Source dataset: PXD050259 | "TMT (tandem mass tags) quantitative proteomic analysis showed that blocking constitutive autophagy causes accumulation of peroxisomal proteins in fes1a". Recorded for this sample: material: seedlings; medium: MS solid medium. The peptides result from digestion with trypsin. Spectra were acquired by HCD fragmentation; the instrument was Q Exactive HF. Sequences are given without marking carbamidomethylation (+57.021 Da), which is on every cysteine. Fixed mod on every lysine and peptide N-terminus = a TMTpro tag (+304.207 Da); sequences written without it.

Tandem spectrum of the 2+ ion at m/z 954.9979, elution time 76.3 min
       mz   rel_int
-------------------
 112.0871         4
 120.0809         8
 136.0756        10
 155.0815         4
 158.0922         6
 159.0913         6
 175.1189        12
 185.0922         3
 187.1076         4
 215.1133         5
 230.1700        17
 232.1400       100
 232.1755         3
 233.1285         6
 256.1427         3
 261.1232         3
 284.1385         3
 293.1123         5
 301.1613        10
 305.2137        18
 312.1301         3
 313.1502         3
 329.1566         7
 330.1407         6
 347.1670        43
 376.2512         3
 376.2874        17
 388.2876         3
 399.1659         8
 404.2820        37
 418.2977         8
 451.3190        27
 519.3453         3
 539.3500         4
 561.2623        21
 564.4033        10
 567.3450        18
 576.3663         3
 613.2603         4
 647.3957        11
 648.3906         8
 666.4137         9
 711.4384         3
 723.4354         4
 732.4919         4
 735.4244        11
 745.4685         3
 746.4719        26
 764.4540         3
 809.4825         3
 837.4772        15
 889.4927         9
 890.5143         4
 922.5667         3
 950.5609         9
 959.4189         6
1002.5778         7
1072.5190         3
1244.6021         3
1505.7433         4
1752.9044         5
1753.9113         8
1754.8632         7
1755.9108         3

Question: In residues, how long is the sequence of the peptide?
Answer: 14 residues.

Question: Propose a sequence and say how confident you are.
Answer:
  VYVGNLPWDVDN(deam)GR: very strong, 99%

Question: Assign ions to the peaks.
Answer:
112.0871,imm R-NH3
136.0756,imm Y
158.0922,y_1-NH3
159.0913,imm W
175.1189,y_1
215.1133,y_2-NH3
232.1400,y_2
256.1427,int. PW-CO
284.1385,int. PW
305.2137,tag ion
329.1566,y_3-H2O
330.1407,y_3-NH3
347.1670,y_3
376.2874,a_1
399.1659,int. PWD
404.2820,b_1
539.3500,a_2
561.2623,y_5
567.3450,b_2
613.2603,int. PWDVD
666.4137,b_3
723.4354,b_4
809.4825,a_5
837.4772,b_5
922.5667,a_6
950.5609,b_6
959.4189,y_8